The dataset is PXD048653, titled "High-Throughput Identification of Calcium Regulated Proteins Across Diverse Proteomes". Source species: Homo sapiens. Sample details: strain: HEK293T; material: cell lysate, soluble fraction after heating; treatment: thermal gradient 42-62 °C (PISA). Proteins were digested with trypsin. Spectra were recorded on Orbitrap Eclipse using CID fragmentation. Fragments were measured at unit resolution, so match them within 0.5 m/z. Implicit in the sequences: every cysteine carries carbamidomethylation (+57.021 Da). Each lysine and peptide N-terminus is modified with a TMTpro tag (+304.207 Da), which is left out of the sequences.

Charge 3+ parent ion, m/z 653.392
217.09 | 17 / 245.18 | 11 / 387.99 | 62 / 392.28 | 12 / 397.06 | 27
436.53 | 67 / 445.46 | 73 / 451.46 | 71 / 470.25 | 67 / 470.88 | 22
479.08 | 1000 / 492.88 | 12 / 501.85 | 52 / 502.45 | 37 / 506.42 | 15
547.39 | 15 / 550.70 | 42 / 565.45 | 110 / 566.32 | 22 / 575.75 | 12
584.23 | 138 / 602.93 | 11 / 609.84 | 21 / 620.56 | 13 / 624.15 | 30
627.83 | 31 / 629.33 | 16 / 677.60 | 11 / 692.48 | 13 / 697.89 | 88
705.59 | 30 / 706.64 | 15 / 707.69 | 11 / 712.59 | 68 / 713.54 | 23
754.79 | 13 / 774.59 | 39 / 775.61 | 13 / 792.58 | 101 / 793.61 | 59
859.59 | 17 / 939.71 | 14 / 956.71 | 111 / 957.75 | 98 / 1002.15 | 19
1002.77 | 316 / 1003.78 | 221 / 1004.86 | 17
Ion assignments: {"b6-H2O++": 436.53, "b6++": 445.46, "y1": 451.46, "y5++": 479.08, "b7++": 501.85, "b8++": 550.70, "y2": 565.45, "y2 iso1": 566.32, "y7++": 584.23, "b9++": 624.15, "b10++": 697.89, "b4": 705.59, "b4 iso1": 706.64, "y3": 712.59, "y3 iso1": 713.54, "b5-H2O": 774.59, "b5-H2O iso1": 775.61, "b5": 792.58, "b5 iso1": 793.61, "y5": 956.71, "b7": 1002.77, "b7 iso1": 1003.78}
Putative peptide: SITVSPIPFFNK - confident
Modified residues: only the fixed ones
Calculated mass: 1957.1534 Da
Bonds covered: 8 of 11
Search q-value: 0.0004
Protein match: Auxilin (DNAJC6, O75061)
Species: Homo sapiens